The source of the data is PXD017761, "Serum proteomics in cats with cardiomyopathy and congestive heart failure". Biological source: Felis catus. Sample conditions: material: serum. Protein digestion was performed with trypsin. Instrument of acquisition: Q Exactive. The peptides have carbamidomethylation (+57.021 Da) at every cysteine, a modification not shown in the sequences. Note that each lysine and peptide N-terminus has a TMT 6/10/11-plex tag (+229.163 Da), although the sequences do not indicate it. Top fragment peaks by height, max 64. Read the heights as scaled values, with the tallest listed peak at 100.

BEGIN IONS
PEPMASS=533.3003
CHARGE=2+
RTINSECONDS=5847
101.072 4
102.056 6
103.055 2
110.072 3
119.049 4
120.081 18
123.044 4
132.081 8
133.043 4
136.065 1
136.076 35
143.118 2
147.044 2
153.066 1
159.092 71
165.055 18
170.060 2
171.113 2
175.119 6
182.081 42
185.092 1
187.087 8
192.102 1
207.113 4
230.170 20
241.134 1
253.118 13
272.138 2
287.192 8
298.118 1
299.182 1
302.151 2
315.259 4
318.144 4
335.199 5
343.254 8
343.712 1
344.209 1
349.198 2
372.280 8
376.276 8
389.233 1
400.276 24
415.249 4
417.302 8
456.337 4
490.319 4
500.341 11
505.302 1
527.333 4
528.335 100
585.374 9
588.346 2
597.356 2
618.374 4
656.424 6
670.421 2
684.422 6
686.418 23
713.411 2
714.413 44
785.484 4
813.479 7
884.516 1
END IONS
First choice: GLQWVAY
Probability correct: 95%
Precursor error: +0.3 ppm
Bond coverage: 6 of 6
Neutral mass: 1064.586 Da
Cleavage: one end was not made by the enzyme
Fragment ions:
mz,ion
101.072,imm. Q
136.076,imm. Y
143.118,VA-CO internal
159.092,imm. W
171.113,VA internal
182.081,y1
230.170,whole tag
253.118,y2
287.192,b1
372.280,a2
400.276,b2
500.341,a3
528.335,b3
686.418,a4
714.413,b4
785.484,a5
813.479,b5
884.516,b6